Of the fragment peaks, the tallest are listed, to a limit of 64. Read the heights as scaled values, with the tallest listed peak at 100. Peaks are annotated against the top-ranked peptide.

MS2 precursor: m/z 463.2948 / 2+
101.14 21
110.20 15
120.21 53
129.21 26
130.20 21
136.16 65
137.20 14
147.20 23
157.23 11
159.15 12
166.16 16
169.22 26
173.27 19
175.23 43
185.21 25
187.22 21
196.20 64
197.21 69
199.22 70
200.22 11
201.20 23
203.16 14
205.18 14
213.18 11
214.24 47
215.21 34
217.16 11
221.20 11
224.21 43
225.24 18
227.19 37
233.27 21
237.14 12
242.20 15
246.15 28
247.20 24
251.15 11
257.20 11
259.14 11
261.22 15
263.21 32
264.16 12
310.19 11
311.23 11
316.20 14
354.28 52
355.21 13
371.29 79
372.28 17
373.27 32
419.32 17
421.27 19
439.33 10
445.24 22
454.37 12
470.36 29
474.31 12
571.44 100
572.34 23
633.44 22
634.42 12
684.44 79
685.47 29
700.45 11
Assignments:
m/z 571.44: y_5
m/z 684.44: y_6
m/z 371.29: y_3
m/z 214.24: a_2
m/z 224.21: b_2-H2O
m/z 175.23: y_1
m/z 685.47: y_6 M+1
m/z 470.36: y_4
m/z 572.34: y_5 M+1
m/z 101.14: a_1
m/z 372.28: y_3 M+1
m/z 242.20: b_2
m/z 454.37: precursor-H2O²⁺
m/z 257.20: y_2-NH3
m/z 439.33: b_4-NH3
Top candidate: QLITVPVR, probability 0.98
PTMs: none
Molecular formula: C42H76N12O11
Mass error: -0.7 ppm
Matched intensity: 33%
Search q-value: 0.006
Species: Apis mellifera
Neutral mass: 924.575 Da
Order not fixed by the main ion series: Q1-L2, P6-V7

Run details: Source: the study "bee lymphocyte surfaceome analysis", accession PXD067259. Source species: Apis mellifera. The study maps the cell surface proteome (surfaceome) of honey bee hemocytes to catalogue proteins that mediate immune cell interactions. Hemocytes were shaved with trypsin to release surface peptides, which were analysed by shotgun proteomics alongside transcriptomics. Conditions of this sample: material: hemocytes; extract: cell-surface tryptic shaving peptides. Digestion enzyme: trypsin. Spectra from Orbitrap Exploris 240, fragmentation method HCD. Expect fragment mass errors of up to 0.5 m/z.